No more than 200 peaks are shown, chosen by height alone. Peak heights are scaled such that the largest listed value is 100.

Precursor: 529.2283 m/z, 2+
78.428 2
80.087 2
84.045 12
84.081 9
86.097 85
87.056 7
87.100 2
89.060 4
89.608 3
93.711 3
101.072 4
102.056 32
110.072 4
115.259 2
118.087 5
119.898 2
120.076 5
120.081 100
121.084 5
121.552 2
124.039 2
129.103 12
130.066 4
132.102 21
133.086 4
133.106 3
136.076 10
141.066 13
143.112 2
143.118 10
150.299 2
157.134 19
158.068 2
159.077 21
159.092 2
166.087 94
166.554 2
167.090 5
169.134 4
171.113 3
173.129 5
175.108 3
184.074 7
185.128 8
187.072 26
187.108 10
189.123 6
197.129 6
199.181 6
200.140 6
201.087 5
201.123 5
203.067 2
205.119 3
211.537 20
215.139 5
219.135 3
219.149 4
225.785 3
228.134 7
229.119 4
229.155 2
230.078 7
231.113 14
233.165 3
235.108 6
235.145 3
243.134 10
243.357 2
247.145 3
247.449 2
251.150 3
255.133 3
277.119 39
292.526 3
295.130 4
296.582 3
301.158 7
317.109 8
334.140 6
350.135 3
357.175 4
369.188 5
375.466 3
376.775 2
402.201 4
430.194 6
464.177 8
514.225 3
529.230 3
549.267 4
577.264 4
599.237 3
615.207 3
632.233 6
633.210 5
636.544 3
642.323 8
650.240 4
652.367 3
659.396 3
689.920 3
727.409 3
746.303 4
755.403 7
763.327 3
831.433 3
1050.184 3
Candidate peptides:
1) GEFSDNIEF, 0.98
Modifications: none; Chemical formula: C47H64N10O18; Calculated mass: 1056.4400 Da; Mass error: +1.9 ppm; Bond coverage: 5 of 8; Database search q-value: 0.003; Source protein: Nuclear pore complex protein Nup107 (NUP107, P57740); Location: 282-290; Precursor neutral mass: 1056.442 Da
Ions assigned: 84.045 is imm E-H2O; 86.097 is imm L/I; 87.056 is imm N; 87.100 is imm L/I isotope; 102.056 is imm E; 120.081 is imm F; 121.084 is imm F isotope; 159.077 is a2; 166.087 is y1; 167.090 is y1 isotope; 187.072 is b2; 200.140 is internal-NI-CO; 203.067 is internal-SD; 215.139 is internal-IE-CO; 228.134 is internal-NI; 230.078 is internal-DN; 235.108 is internal-FS; 243.134 is internal-IE; 277.119 is y2-H2O; 295.130 is y2; 317.109 is internal-SDN; 334.140 is b3; 350.135 is internal-FSD; 357.175 is internal-NIE; 430.194 is internal-SDNI; 464.177 is internal-FSDN; 529.230 is parent 2+; 632.233 is b6-H2O; 633.210 is b6-NH3; 650.240 is b6; 746.303 is b7-NH3; 763.327 is b7

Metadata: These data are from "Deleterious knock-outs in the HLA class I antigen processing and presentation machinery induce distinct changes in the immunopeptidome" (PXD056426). Material from Homo sapiens was analysed. Enzyme: none (no digestion step). Spectra from Q Exactive HF, fragmentation method HCD.